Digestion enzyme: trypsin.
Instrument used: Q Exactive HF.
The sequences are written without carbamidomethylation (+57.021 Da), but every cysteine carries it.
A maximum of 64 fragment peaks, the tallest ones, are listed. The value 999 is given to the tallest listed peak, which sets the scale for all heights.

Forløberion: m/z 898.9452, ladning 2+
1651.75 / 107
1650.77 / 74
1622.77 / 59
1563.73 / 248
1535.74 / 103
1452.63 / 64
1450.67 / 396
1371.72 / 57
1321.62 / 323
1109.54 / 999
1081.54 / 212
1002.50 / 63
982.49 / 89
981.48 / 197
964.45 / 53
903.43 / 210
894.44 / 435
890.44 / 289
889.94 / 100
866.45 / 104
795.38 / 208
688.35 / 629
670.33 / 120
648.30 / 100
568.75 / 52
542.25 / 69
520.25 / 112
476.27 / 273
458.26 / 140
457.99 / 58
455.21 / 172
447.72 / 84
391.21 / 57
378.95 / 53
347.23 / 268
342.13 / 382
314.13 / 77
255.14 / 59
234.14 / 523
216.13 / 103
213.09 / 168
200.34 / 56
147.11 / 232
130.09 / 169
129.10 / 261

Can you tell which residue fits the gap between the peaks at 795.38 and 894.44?
The spacing comes out at 99.06. That corresponds to valine (V), residue mass 99.07.

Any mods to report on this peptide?
No modifications to list.

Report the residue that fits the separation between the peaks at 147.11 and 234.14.
They sit 87.03 apart, and that matches serine (S) (residue mass 87.03).

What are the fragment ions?
  147.11 y1 +K
  234.14 y2 +S
  347.23 y3 +L
  476.27 y4 +E
  688.35 y6 +PD
  903.43 y8 +SQ
  1002.50 y9 +V
  391.21 b3 +RAY
  520.25 b4 +E
  648.30 b5 +Q
  795.38 b6 +F
  894.44 b7 +V
  447.72 b7(2+)
  981.48 b8 +S
  1109.54 b9 +Q
  1321.62 b11 +PD
  1450.67 b12 +E
  1563.73 b13 +L
  1650.77 b14 +S
  129.10 y1-18
  130.09 y1-17
  216.13 y2-18
  458.26 y4-18
  670.33 y6-18
  1622.77 y14-18
  964.45 b8-17
  866.45 a7
  1081.54 a9
  1535.74 a13
  889.94 parent-18(2+)
  890.44 parent-17(2+)
  213.09 internal-PD
  342.13 internal-PDE
  455.21 internal-PDEL

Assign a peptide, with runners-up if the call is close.
RAYEQFVSQPDELSK, near certain, 99%

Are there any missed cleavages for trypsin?
1, namely after R1.

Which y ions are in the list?
y1, y2, y3, y4, y6, y8 and y9.

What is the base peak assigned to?
That peak, m/z 1109.54, is b9: the first 9 residues (RAYEQFVSQ), charge 1+.

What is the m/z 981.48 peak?
The annotation at m/z 981.48 is b8, which stands for the first 8 residues (RAYEQFVS), charge 1+.